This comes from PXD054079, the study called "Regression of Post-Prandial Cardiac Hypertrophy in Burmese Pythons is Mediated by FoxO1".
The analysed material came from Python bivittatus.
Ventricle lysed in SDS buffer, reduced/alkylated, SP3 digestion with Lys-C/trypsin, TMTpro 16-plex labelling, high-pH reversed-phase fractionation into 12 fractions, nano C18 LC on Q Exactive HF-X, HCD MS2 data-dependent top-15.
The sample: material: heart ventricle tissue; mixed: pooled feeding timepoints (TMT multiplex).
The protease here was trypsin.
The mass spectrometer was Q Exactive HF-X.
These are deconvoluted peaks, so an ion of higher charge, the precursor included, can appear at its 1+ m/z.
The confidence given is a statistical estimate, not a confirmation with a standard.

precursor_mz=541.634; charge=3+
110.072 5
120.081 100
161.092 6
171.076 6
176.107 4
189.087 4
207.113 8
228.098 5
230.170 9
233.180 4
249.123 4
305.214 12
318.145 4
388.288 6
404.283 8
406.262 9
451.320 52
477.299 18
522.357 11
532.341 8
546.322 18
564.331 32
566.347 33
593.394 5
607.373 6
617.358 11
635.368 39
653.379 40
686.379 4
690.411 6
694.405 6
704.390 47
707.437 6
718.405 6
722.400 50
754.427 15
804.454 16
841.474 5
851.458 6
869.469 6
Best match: (tmtpro)-TASASFTSDK(tmtpro)
Assignment confidence: 99%
Other candidates: none
PTMs: a TMTpro tag on the N-terminus and a TMTpro tag on K10 | Calculated mass: 1621.8808 Da | Intensity explained: 82% | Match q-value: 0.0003 | Taxon: Python bivittatus | Measured neutral mass: 1621.880 Da
Peak identities:
120.081  imm. F
161.092  int TS-CO
171.076  int TS-H2O
189.087  int TS
249.123  int FT
305.214  whole tag
406.262  b(1)
451.320  y(1)
477.299  b(2)
546.322  b(3)-H2O
564.331  b(3)
566.347  y(2)
607.373  a(4)
617.358  b(4)-H2O
635.368  b(4)
653.379  y(3)
694.405  a(5)
704.390  b(5)-H2O
722.400  b(5)
754.427  y(4)
841.474  a(6)
851.458  b(6)-H2O
869.469  b(6)